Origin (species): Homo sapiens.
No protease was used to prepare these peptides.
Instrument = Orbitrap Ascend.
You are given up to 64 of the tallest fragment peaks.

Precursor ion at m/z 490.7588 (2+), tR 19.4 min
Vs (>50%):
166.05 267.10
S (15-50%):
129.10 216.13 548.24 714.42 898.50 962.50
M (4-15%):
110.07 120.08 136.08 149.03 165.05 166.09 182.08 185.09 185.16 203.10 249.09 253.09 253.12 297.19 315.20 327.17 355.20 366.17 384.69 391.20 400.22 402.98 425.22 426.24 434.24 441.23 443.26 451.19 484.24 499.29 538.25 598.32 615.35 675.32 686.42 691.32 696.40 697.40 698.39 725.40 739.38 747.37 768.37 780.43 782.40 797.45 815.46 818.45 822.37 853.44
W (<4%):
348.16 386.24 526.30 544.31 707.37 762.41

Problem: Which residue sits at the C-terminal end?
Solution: Methionine (M)

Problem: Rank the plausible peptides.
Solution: {"SKVQTAVTM(ox)": "99%"}

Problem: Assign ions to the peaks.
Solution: 166.05 is y1, 267.10 is y2, 366.17 is y3, 538.25 is y5, 216.13 is b2, 315.20 is b3, 443.26 is b4, 544.31 is b5, 615.35 is b6, 714.42 is b7, 815.46 is b8, 203.10 is y2-CH4SO, 249.09 is y2-H2O, 348.16 is y3-H2O, 747.37 is y7-H2O, 297.19 is b3-H2O, 426.24 is b4-NH3, 526.30 is b5-H2O, 598.32 is b6-NH3, 696.40 is b7-H2O, 697.40 is b7-NH3, 797.45 is b8-H2O, 686.42 is a7, 400.22 is int(VQTA)